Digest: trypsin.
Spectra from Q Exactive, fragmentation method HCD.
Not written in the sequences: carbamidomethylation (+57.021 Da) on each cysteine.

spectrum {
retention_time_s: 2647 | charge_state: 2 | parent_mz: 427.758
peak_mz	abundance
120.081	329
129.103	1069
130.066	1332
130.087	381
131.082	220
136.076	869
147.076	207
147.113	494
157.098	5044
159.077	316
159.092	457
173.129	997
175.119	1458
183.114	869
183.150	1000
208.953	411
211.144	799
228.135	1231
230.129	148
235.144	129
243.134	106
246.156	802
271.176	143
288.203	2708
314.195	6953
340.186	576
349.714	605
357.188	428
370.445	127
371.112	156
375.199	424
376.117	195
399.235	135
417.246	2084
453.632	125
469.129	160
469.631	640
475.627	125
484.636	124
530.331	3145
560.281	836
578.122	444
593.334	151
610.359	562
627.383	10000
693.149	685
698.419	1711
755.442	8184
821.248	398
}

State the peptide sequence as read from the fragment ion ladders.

The neutral mass is 853.501 Da for the 2+ precursor at m/z 427.758.

y ions, from the C-terminus, starting at water plus a proton (19.018):
y1 175.119: +156.101 = R
y2 288.203: +113.084 = L/I
y3 417.246: +129.043 = E
y4 530.331: +113.085 = L/I
y5 627.383: +97.052 = P
y6 698.419: +71.036 = A
y7 755.442: +57.023 = G
Difference between MH+ and the last y ion: 99.07 = V

Reading from the N-terminal end, the b series starts at a proton (1.007):
b(n) 157.098: +156.091 = a gap (could be R, or G + V, in either order)
b(n) 228.135: +71.037 = A

VGAPLELR, calculated mass 853.502 Da, is the peptide that was matched. The steps do not tell L from I, so the letters chosen there are not shown by the ladders.

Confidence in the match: confident, 99%
Assignments:
* 129.103 = a2
* 157.098 = b2
* 175.119 = y1
* 183.150 = internal PL-CO
* 211.144 = internal PL
* 228.135 = b3
* 243.134 = internal LE
* 271.176 = y2-NH3
* 288.203 = y2
* 314.195 = y5^2
* 340.186 = internal PLE
* 349.714 = y6^2
* 399.235 = y3-H2O
* 417.246 = y3
* 530.331 = y4
* 610.359 = y5-NH3
* 627.383 = y5
* 698.419 = y6
* 755.442 = y7